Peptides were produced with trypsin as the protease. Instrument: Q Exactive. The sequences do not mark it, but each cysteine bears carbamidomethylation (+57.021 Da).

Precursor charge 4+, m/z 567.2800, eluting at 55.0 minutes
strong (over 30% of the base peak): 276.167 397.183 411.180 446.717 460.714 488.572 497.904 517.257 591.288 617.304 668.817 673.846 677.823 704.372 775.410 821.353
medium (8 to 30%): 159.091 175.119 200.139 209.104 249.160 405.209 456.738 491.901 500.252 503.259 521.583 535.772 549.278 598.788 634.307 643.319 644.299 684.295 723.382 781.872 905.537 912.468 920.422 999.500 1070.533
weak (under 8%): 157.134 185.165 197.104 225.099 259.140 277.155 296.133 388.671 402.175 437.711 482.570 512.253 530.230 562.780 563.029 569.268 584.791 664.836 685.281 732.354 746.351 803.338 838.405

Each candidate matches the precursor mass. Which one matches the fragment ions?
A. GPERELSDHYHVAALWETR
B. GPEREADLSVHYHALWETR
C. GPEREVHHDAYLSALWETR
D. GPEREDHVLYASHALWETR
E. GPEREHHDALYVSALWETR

Candidate D. Matched b and y ions per candidate: 12 for A, 15 for B, 12 for C, 30 for D and 13 for E.

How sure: 99%
Ions assigned:
y1: 175.119
y2: 276.167
y3: 405.209
y4: 591.288
y5: 704.372
y6: 775.410
y7: 912.468
y7++: 456.738
y8: 999.500
y8++: 500.252
y9: 1070.533
y9++: 535.772
y10++: 617.304
y11++: 673.846
y12++: 723.382
b5: 569.268
b6: 684.295
b7: 821.353
b7++: 411.180
b8: 920.422
b8++: 460.714
b9++: 517.257
b10++: 598.788
b11++: 634.307
b12++: 677.823
b13++: 746.351
b13+++: 497.904
b14++: 781.872
b14+++: 521.583
b15++: 838.405
y2-NH3: 259.140
y11-H2O++: 664.836
b7-H2O: 803.338
b7-H2O++: 402.175
b12-H2O++: 668.817
precursor-H2O++++: 562.780
precursor-NH3++++: 563.029
internal-SH-CO: 197.104
internal-HA: 209.104
internal-SH: 225.099
internal-LY-CO: 249.160
internal-LY: 277.155
internal-ASH: 296.133
imm. W: 159.091